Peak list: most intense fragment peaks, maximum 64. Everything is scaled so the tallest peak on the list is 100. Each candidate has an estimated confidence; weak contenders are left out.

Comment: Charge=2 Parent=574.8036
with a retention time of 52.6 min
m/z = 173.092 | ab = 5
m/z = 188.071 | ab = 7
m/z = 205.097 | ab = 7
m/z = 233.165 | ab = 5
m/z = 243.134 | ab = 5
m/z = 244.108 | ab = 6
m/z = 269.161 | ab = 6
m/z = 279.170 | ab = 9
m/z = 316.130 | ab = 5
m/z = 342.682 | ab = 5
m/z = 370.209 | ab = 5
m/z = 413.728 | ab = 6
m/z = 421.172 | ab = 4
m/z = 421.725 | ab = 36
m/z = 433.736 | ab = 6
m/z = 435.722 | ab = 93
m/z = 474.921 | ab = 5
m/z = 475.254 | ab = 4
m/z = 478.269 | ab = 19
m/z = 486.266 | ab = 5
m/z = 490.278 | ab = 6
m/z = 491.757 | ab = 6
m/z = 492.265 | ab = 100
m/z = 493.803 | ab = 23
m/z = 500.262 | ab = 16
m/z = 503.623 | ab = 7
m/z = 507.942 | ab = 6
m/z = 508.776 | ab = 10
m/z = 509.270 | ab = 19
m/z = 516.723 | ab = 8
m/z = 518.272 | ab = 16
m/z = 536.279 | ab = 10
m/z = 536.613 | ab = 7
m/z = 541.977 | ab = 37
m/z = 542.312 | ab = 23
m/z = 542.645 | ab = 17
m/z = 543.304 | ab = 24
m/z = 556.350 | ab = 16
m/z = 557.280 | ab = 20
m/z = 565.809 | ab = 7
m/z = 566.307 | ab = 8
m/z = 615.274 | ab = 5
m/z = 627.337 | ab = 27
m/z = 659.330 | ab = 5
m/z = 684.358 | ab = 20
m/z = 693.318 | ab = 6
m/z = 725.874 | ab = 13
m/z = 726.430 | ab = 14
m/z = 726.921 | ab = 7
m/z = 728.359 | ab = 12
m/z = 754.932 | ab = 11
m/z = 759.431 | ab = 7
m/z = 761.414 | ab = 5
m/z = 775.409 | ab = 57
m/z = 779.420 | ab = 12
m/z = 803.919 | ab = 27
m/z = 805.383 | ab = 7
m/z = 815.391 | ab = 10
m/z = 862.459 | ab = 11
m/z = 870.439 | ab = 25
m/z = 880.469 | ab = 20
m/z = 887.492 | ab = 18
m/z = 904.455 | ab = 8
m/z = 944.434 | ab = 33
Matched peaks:
279.170  y(2) +LF
659.330  y(5) +HGW
490.278  b(4)
627.337  b(5) +H
684.358  b(6) +G
342.682  b(6)²⁺
870.439  b(7) +W
435.722  b(7)²⁺
492.265  b(8)²⁺ +L
Interpretation: ARVYHGWLF
Estimated confidence: 99%
Modifications: none
Molecular formula: C57H77N15O11
Calculated monoisotopic mass: 1147.5927 Da
Error: -0.0 ppm
Matched intensity: 29%
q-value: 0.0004
Protein match: Src-like-adapter (SLA, Q13239)
Position in protein: 78-86
Precursor neutral mass: 1147.593 Da

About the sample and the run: The sample originates from Homo sapiens. Recorded for this sample: material: CD34-enriched hematopoietic progenitor cells from mobilized blood; clinical group: benign (no hematological malignancy); extract: HLA class I peptides (W6/32 immunoaffinity); method: nano-LC-MS/MS, Orbitrap Fusion Lumos, CID, positive. Protease treatment was omitted before the peptides were measured. Spectra were acquired by CID fragmentation.